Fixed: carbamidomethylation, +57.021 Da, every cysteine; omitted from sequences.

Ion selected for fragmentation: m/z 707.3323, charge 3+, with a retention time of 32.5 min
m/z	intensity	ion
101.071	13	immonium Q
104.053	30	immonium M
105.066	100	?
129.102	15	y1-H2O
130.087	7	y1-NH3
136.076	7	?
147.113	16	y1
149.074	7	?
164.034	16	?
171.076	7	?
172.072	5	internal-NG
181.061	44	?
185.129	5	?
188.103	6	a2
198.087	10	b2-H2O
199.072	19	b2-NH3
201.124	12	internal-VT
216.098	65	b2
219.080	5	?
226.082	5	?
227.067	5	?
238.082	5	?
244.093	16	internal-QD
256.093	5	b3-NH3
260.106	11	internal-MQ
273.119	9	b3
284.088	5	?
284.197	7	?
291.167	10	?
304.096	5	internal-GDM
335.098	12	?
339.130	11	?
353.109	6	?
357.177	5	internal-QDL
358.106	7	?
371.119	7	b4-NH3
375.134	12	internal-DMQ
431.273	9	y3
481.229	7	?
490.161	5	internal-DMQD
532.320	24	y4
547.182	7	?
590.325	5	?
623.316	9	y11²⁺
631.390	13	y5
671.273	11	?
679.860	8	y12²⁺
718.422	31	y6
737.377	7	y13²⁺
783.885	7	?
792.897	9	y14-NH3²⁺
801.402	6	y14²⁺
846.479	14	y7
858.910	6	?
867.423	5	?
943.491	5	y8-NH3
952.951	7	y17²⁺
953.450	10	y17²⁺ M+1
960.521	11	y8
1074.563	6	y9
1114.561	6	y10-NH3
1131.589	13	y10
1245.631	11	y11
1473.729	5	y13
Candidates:
* SQGDMQDLNGNNQSVTRQK, 99%
Mods: none; Formula: C82H138N30O34S; Matched intensity: 61%; From protein: Signal transducer and activator of transcription 3 (Stat3, P42227); Location: 181-199; Species: Mus musculus

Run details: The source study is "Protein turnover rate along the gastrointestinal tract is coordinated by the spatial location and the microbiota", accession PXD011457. This one is from Mus musculus. Conditions of this sample: fraction: SAX fraction pH 11. Peptides were generated by digestion with trypsin. Fragmentation mode: HCD.